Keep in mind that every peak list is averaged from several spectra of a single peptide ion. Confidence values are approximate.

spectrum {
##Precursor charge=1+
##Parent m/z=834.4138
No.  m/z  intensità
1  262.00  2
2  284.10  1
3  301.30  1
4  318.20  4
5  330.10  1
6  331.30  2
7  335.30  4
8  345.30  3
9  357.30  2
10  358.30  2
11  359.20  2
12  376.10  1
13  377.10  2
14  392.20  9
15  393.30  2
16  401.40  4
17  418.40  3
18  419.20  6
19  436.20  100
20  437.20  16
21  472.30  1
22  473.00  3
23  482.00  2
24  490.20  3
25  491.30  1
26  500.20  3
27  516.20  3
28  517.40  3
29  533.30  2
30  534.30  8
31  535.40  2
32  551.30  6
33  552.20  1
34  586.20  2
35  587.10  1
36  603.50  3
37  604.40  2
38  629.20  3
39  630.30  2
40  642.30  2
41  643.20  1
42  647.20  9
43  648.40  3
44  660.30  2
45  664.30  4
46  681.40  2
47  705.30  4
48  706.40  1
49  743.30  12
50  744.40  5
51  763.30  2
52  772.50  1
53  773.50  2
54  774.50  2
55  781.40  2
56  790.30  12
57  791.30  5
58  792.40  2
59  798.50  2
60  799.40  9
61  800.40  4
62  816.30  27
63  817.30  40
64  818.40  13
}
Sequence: AVLDTC[+57.0215]R
Est. probability: 0.99
Runners-up: -
Modified residues: carbamidomethylation on C6; Molecular formula: C33H59N11O12S; Calculated mass: 833.4065 Da; Intensity explained: 50%; Protein match: Cysteine desulfurase IscS (iscS, P0A6B7); Position in protein: 106-112; Stretches of unproven order: A1-D4, T5-R7
Explained peaks:
- 436.20: y3
- 437.20: y3 isotope
- 534.30: y4-NH3
- 535.40: y4-NH3 isotope
- 816.30: p-H2O
- 817.30: p-NH3

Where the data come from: Origin (species): Escherichia coli. The spectra were recorded with CID fragmentation. Fragment masses are of low resolution, good to about 0.5 m/z.